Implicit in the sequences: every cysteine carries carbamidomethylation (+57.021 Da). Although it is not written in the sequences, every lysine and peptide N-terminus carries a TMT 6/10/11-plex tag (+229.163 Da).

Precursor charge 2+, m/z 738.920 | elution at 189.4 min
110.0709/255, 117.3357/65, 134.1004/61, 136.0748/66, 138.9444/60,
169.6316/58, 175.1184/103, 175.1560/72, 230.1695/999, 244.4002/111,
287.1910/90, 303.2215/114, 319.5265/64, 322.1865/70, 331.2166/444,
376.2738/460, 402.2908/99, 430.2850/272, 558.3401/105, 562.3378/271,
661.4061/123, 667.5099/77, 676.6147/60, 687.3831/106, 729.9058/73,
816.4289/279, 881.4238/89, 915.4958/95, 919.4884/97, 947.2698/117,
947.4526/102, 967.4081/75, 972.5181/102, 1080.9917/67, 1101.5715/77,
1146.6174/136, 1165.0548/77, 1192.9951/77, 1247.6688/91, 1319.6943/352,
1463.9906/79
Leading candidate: TVQEEVGEK [high, 99%]
PTMs: only the fixed ones; Cleavages seen: 8 of 8; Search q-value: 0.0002; Protein: Uncharacterized protein (CHLRE_07g322850v5, A0A2K3DJ56); Residues: 456-464; Species: Chlamydomonas reinhardtii; Measured neutral mass: 1475.825 Da
Identified fragments: 230.17 [cleaved tag], 376.27 [y1], 331.22 [b1], 816.43 [b5], 430.29 [b2], 562.34 [y3], 1146.62 [y8], 661.41 [y4], 303.22 [a1], 687.38 [b4], 558.34 [b3], 972.52 [b7], 402.29 [a2], 919.49 [y6], 915.50 [b6], 729.91 [precursor-H2O^2]

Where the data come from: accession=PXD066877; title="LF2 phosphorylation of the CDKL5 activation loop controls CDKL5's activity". Organism: Chlamydomonas reinhardtii. Experimental condition: method: TMT 6-plex, Q Exactive Plus. Proteins were subjected to digestion with trypsin. Ions fragmented via HCD.